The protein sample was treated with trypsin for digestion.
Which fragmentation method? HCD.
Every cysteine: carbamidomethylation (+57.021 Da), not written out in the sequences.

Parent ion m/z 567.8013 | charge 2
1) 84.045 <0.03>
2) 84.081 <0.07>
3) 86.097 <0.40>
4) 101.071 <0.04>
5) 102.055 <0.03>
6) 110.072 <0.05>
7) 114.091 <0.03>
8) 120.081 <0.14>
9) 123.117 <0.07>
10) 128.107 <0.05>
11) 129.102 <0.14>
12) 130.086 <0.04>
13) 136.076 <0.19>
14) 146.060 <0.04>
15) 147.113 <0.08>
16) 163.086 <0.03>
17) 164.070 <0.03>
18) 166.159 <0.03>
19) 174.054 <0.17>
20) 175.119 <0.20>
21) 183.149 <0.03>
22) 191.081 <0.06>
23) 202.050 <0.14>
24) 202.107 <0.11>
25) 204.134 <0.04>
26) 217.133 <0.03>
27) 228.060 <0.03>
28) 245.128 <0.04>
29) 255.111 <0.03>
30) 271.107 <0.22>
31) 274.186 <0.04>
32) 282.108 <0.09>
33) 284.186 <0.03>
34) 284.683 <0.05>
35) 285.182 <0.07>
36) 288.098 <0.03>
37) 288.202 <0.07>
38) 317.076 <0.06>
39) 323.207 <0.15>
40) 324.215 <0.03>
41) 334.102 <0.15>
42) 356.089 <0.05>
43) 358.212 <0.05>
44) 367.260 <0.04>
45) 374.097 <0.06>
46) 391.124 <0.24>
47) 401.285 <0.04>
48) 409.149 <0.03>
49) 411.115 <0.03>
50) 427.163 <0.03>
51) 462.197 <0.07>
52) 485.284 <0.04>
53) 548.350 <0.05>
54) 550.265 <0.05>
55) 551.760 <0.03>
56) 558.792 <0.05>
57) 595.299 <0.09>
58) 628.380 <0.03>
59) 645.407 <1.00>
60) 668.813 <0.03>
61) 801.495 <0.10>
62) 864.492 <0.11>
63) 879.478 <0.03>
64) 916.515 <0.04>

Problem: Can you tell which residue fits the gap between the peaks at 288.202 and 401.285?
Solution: Taking the difference yields 113.083, in agreement with leucine or isoleucine (L/I), residue mass 113.084.

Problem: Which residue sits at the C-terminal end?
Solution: R = arginine.

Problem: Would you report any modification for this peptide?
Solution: Yes. The peptide carries the following: dioxidation on W1.

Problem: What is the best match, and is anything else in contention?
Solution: W[Dioxidation]DGVPFILR (confidence 0.90)

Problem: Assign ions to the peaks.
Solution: y1 (175.119), y2 (288.202), y3 (401.285), y4 (548.350), y5 (645.407), y5^2+ (323.207), y7 (801.495), y8 (916.515), b2 (334.102), b3 (391.124), y5-NH3 (628.380), a1 (191.081), p-H2O^2+ (558.792), internal PF-CO (217.133), internal PF (245.128), internal PFI (358.212), immonium L/I (86.097), immonium F (120.081)

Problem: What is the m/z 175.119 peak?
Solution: The ion y1 gives the peak at m/z 175.119; it corresponds to the last residue (R), charge 1+.

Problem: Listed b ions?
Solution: b2 and b3.

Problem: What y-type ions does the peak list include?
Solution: y1, y2, y3, y4, y5, y7 and y8.